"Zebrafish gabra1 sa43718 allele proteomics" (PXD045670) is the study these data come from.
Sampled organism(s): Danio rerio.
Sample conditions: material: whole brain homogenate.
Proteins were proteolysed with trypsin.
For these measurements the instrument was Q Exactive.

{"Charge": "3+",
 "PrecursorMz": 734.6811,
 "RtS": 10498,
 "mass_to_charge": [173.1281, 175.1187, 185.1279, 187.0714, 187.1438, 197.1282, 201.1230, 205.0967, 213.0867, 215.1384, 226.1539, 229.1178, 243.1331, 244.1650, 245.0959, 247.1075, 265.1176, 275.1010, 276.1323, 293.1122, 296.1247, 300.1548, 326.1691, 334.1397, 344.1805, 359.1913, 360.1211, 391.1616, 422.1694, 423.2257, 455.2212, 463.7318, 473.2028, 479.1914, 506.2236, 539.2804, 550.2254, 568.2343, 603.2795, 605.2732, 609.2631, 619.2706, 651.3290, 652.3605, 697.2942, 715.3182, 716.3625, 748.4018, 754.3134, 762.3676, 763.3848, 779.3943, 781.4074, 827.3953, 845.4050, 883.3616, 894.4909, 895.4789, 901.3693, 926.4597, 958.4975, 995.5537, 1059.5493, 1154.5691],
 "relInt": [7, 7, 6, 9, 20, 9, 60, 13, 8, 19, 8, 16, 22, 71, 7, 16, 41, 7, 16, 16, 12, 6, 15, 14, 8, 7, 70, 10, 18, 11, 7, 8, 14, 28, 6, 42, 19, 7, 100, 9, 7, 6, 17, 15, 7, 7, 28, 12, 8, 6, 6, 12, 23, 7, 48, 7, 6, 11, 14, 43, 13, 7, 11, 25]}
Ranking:
  EYFGAFGEIETIELPM[Oxidation]DPK [very high]
Precursor error: -1.1 ppm
Explained intensity: 71%
Bonds covered: 10 of 18
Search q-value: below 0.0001
Protein match: Heterogeneous nuclear ribonucleoprotein A/B (hnrnpaba, Q6NYU8)
Position in protein: 171-189
Protein's organism: Danio rerio
Neutral mass: 2201.021 Da
Identified fragments:
  187.0714 int(GE)
  187.1438 int(TI-CO)
  197.1282 int(TI-H2O)
  205.0967 int(FG)
  213.0867 int(DP)
  215.1384 int(TI)
  226.1539 y_2-H2O
  243.1331 int(EI)
  244.1650 y_2
  245.0959 int(PM[Oxidation])
  265.1176 a_2
  275.1010 b_2-H2O
  276.1323 int(FGA)
  293.1122 b_2
  300.1548 int(GEI)
  326.1691 int(IET-H2O)
  334.1397 int(FGE)
  344.1805 int(IET)
  359.1913 y_3
  360.1211 int(PM[Oxidation]D)
  422.1694 b_3-H2O
  473.2028 int(LPM[Oxidation]D)
  479.1914 b_4-H2O
  506.2236 y_4
  539.2804 y_5-CH4SO
  550.2254 b_5-H2O
  568.2343 b_5
  603.2795 y_5
  651.3290 y_11^2
  652.3605 y_6-CH4SO
  697.2942 b_6-H2O
  716.3625 y_6
  754.3134 b_7-H2O
  781.4074 y_7-CH4SO
  827.3953 y_7-H2O
  845.4050 y_7
  883.3616 b_8-H2O
  894.4909 y_8-CH4SO
  901.3693 b_8
  958.4975 y_8